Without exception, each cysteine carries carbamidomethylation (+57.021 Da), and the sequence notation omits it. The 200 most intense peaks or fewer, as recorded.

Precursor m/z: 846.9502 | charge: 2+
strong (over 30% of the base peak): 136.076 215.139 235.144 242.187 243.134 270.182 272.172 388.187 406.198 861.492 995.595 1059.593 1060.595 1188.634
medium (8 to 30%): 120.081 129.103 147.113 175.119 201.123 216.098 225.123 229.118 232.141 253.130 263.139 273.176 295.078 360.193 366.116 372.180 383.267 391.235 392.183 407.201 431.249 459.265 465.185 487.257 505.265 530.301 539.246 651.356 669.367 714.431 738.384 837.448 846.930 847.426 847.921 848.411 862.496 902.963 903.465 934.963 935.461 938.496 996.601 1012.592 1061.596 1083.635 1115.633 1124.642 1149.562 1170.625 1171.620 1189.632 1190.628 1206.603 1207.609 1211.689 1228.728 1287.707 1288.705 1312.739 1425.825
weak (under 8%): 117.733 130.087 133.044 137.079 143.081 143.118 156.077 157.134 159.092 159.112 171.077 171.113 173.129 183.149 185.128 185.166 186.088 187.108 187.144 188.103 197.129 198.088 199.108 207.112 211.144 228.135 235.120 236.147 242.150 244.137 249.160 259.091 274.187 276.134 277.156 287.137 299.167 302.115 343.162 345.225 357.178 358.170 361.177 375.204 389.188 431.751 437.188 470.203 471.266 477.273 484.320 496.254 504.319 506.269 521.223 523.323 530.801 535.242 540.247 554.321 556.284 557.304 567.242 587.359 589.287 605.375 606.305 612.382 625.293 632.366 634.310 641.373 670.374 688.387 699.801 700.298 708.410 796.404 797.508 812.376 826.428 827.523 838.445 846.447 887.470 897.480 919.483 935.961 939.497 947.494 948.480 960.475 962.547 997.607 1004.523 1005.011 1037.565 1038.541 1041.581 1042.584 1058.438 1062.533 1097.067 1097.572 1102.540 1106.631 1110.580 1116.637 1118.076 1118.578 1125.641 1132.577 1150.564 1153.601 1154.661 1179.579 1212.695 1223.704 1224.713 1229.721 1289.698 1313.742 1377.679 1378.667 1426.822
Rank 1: ELYVEPTPIM[Oxidation]LPFK, probability 99%
Mods: oxidation on M10 | Calculated mass: 1691.8844 Da | Measured neutral mass: 1691.886 Da | Residues whose order the peaks leave open: E1-L2, P8-I9, P12-F13
Peak identities: 120.08 immonium F | 129.10 y(1)-18 | 130.09 y(1)-17 | 136.08 immonium Y | 137.08 immonium Y M+1 | 147.11 y(1) | 215.14 a(2) | 225.12 b(2)-18 | 243.13 b(2) | 244.14 b(2) M+1 | 277.16 y(2)-17 | 388.19 b(3)-18 | 389.19 b(3)-18 M+1 | 391.24 y(3) | 392.18 int. YVE | 406.20 b(3) | 407.20 b(3) M+1 | 431.25 y(7)(2+) | 431.75 y(7)(2+) M+1 | 471.27 int. PIM[Oxidation]L | 477.27 a(4) | 487.26 b(4)-18 | 504.32 y(4) | 505.27 b(4) | 506.27 b(4) M+1 | 530.30 y(9)(2+) | 530.80 y(9)(2+) M+1 | 556.28 int. PTPIM[Oxidation] | 587.36 y(5)-64 | 634.31 b(5) | 651.36 y(5) | 669.37 int. PTPIM[Oxidation]L | 670.37 int. PTPIM[Oxidation]L M+1 | 861.49 y(7) | 862.50 y(7) M+1 | 962.55 y(8) | 995.60 y(9)-64 | 996.60 y(9)-64 M+1 | 997.61 y(9)-64 M+2 | 1041.58 y(9)-18 | 1042.58 y(9)-18 M+1 | 1059.59 y(9) | 1060.60 y(9) M+1 | 1061.60 y(9) M+2 | 1124.64 y(10)-64 | 1125.64 y(10)-64 M+1 | 1170.63 y(10)-18 | 1171.62 y(10)-18 M+1 | 1188.63 y(10) | 1189.63 y(10) M+1 | 1190.63 y(10) M+2 | 1223.70 y(11)-64 | 1224.71 y(11)-64 M+1 | 1287.71 y(11) | 1288.71 y(11) M+1 | 1289.70 y(11) M+2

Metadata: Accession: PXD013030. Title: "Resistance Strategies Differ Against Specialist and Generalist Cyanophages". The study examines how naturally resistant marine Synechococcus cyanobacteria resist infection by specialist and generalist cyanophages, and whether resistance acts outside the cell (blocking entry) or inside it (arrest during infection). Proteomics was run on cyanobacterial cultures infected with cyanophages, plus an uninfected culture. Conditions of this sample: organism: Synechococcus; treatment: cyanophage infection. Cleavage enzyme: trypsin. The spectra come from Q Exactive, and fragmentation was by HCD.